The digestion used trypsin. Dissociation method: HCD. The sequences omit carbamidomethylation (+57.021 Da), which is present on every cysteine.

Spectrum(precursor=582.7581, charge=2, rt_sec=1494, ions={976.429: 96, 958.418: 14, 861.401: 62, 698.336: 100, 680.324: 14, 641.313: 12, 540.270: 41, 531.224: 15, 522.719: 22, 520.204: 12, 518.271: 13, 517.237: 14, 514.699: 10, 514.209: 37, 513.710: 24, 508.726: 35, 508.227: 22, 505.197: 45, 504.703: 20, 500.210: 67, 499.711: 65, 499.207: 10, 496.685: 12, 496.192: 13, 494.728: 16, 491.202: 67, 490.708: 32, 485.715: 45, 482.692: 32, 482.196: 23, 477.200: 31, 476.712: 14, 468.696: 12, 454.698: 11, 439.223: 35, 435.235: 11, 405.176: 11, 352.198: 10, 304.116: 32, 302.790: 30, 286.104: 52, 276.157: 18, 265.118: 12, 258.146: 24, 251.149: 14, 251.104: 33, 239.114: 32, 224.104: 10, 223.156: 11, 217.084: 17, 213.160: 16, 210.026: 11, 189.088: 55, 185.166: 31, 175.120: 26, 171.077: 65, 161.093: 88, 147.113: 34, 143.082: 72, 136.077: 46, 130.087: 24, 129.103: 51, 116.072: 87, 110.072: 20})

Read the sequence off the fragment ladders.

The precursor's neutral mass is 1163.502 Da, given m/z 582.7581 and charge 2+.

y ions: C-terminus first, starting mass water plus a proton (19.018):
y1 147.113: +128.095 = K
y2 276.157: +129.044 = E
y3 439.223: +163.066 = Y
y4 540.270: +101.047 = T
y5 641.313: +101.043 = T
y6 698.336: +57.023 = G
y7 861.401: +163.065 = Y
y8 976.429: +115.028 = D
Step from the final y ion to the whole peptide (MH+): 188.08 = a gap consistent with G + M, or S + T

b series from the N-terminal end, starting value H+ (1.007):
b2 189.088: +188.081 = a gap consistent with G + M, or S + T
b3 304.116: +115.028 = D

These singly charged ions give only part of the sequence: {188.081}DYGTTYEK.

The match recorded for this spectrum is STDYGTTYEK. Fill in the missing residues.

The gap of 188.081 is ST, calculated 188.080.
Calculated mass 1163.498 Da; observed 1163.502 Da.

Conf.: secure
Labelled peaks: 147.113 y1+; 276.157 y2+; 439.223 y3+; 540.270 y4+; 641.313 y5+; 698.336 y6+; 861.401 y7+; 976.429 y8+; 189.088 b2+; 304.116 b3+; 129.103 y1-H2O+; 130.087 y1-NH3+; 258.146 y2-H2O+; 680.324 y6-H2O+; 958.418 y8-H2O+; 171.077 b2-H2O+; 286.104 b3-H2O+; 161.093 a2+; 136.077 Imm-Y